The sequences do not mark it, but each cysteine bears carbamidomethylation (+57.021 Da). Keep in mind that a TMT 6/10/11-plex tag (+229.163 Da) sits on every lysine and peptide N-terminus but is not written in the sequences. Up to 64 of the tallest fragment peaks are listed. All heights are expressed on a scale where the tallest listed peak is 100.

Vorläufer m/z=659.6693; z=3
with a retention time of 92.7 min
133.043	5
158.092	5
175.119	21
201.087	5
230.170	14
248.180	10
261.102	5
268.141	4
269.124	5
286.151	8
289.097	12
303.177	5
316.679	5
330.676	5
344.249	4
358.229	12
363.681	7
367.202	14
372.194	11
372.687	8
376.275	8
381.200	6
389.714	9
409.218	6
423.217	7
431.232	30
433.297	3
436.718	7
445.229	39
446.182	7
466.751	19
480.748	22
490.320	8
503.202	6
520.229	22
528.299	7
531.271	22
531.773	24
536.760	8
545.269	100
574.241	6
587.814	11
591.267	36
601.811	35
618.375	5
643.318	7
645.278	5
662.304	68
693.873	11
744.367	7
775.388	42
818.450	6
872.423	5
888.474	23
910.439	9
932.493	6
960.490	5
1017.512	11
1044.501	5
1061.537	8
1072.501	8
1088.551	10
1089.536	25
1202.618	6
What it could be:
  RCNTQAELLAAGCQR [0.99]
Modified residues: only the fixed ones
Formula: C76[13C]4H138N27[15N]O26S2
Theoretical neutral mass: 1975.9883 Da
Precursor error: -1.1 ppm
Protein match: Integrin beta-4 (ITGB4, P16144)
Taxon: Homo sapiens
Observed mass: 1975.986 Da
Order not shown by the fragments: R1-N3, G12-C13
Marked peaks:
immonium C(cam)	133.043
y1-NH3	158.092
y1	175.119
int. AE	201.087
whole tag	230.170
int. CQ-CO	261.102
y2-NH3	286.151
int. CQ	289.097
y2	303.177
b3^2+	330.676
b4-H2O^2+	372.194
b4-NH3^2+	372.687
b4^2+	381.200
b5-NH3^2+	436.718
b5^2+	445.229
y3-NH3	446.182
b6^2+	480.748
y4-NH3	503.202
y4	520.229
b7-NH3^2+	536.760
b7^2+	545.269
y5-NH3	574.241
y5	591.267
b8^2+	601.811
b3-NH3	643.318
y6-NH3	645.278
y6	662.304
b10^2+	693.873
b4-NH3	744.367
y7	775.388
b5-NH3	872.423
y8	888.474
a6	932.493
b6	960.490
y9	1017.512
a7	1061.537
b7-NH3	1072.501
y10	1088.551
b7	1089.536
b8	1202.618

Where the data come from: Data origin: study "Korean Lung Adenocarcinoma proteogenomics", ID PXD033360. Origin (species): Homo sapiens. Recorded for this sample: material: lung tissue; clinical group: never-smoker lung adenocarcinoma without EGFR or ALK alteration; extract: tryptic peptides, high-pH reversed-phase fraction, global proteome; fraction: 4. Protease used: trypsin. These are HCD spectra acquired on Q Exactive.